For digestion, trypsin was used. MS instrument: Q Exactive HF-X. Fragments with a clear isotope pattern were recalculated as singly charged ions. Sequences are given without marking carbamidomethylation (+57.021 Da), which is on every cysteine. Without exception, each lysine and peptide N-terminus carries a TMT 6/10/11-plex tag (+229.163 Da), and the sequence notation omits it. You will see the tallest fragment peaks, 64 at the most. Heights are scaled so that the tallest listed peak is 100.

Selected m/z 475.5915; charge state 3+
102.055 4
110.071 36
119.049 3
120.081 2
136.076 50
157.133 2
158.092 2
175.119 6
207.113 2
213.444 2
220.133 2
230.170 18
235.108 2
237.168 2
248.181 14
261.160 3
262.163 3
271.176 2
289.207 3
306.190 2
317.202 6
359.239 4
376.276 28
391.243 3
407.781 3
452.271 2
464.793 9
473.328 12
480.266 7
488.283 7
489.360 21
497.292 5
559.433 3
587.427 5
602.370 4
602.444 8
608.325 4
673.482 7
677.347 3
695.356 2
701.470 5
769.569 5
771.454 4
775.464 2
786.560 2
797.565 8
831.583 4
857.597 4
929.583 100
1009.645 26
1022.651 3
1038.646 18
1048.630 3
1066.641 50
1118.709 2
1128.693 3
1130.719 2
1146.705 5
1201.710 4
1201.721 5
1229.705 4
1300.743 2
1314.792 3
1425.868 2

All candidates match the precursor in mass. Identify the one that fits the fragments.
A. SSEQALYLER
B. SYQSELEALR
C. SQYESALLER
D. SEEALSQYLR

Selected: B, SYQSELEALR. Compare the matched b and y ions: 2 for A, 7 for B, 3 for C and 2 for D.

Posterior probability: 99%
Ions assigned: 102.06 = imm. E; 136.08 = imm. Y; 158.09 = y1-17; 175.12 = y1; 230.17 = intact tag; 271.18 = y2-17; 289.21 = a1; 317.20 = b1; 359.24 = y3; 452.27 = a2; 480.27 = b2; 488.28 = y4; 608.33 = b3; 677.35 = b4-18; 695.36 = b4